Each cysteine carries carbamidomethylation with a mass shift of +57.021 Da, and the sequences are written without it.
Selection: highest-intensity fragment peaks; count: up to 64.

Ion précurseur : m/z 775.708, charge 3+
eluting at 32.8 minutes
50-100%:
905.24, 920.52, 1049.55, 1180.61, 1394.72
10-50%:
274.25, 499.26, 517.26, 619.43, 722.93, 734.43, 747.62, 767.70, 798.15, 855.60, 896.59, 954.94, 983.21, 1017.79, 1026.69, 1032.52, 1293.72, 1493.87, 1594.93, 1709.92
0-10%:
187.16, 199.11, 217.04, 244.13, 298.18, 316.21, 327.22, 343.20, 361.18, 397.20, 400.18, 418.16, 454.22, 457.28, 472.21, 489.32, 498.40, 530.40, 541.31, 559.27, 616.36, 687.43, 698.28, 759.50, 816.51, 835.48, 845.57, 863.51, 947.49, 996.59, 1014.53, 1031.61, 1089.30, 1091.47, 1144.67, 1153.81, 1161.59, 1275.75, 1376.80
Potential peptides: {"SGESGVVDTVTLMEGEDGSKLSK": 0.99}
PTMs: none
Molecular formula: C95H161N25O40S
Matched intensity: 80%
Backbone bonds with an ion: 15 of 22
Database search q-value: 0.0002
Measured neutral mass: 2324.102 Da
Peak assignments:
274.25 → b3
343.20 → b4-H2O
361.18 → b4
400.18 → b5-H2O
418.16 → b5
457.28 → y4-H2O
489.32 → a6
499.26 → b6-H2O
517.26 → b6
616.36 → b7
619.43 → y6
698.28 → y13++
722.93 → b15-H2O++
734.43 → y7
747.62 → y14++
798.15 → y15++
855.60 → y16++
863.51 → y8
905.24 → y17++
920.52 → y9
954.94 → y18++
983.21 → y19++
1014.53 → b11-H2O
1017.79 → y20-H2O++
1026.69 → y20++
1031.61 → y10-H2O
1032.52 → b11
1049.55 → y10
1180.61 → y11
1275.75 → y12-H2O
1293.72 → y12
1394.72 → y13
1493.87 → y14
1594.93 → y15
1709.92 → y16

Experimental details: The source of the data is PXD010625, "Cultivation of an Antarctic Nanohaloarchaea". Sample details: run type: fraction series; organism: Candidatus Nanohaloarchaeum antarcticus with Halorubrum lacusprofundi (enrichment co-culture); material: cells (whole cell protein extract); extract: SDS-PAGE gel slice, in-gel trypsin digest; fraction: gel slice 52-95 kDa. Protease used: trypsin. Instrument: Orbitrap Fusion Lumos. Expect fragment mass errors of up to 0.5 m/z.